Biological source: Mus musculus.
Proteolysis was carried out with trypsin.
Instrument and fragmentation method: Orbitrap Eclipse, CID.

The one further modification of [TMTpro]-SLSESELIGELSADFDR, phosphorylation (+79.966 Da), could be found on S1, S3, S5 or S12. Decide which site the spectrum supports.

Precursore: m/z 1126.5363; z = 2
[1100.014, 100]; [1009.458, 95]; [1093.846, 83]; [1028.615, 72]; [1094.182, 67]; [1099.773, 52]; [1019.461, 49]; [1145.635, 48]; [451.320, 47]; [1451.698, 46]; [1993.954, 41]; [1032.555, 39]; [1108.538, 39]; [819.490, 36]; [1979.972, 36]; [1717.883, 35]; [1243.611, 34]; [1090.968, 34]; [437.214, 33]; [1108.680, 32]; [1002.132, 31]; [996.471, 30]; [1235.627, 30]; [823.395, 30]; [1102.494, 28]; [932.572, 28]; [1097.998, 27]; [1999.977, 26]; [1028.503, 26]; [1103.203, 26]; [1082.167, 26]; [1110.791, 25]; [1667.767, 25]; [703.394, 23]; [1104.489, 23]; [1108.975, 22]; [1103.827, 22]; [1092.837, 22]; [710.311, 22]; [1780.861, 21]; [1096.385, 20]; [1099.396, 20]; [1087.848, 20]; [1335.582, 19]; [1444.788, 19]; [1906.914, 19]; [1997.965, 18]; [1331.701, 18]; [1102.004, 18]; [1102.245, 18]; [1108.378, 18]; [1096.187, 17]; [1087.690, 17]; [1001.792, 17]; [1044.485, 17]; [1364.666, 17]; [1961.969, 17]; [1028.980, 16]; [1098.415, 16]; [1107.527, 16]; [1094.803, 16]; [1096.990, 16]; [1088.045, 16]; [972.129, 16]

Fits S1, not S3: y15 at 1667.767 and y16 at 1780.861. Placement on S1 fits y13 at 1451.698, y15 at 1667.767 and y16 at 1780.861; placement on S5 does not. There is a fit between y9 at 1009.458, b8 at 1243.611 and y13 at 1451.698 and S1, and none between y9 at 1009.458, b8 at 1243.611 and y13 at 1451.698 and S12. The modified site is S1, giving [TMTpro]-S[Phospho]LSESELIGELSADFDR.

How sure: 99%
Labelled peaks: 1009.458 (y9) | 1145.635 (b8-98) | 1451.698 (y13) | 1032.555 (b7-98) | 1979.972 (b16-98) | 1717.883 (b14-98) | 1243.611 (b8) | 437.214 (y3) | 1235.627 (y11) | 823.395 (y7) | 1667.767 (y15) | 703.394 (b4-98) | 710.311 (y6) | 1780.861 (y16) | 1444.788 (b11-98) | 1331.701 (b10-98) | 1364.666 (y12)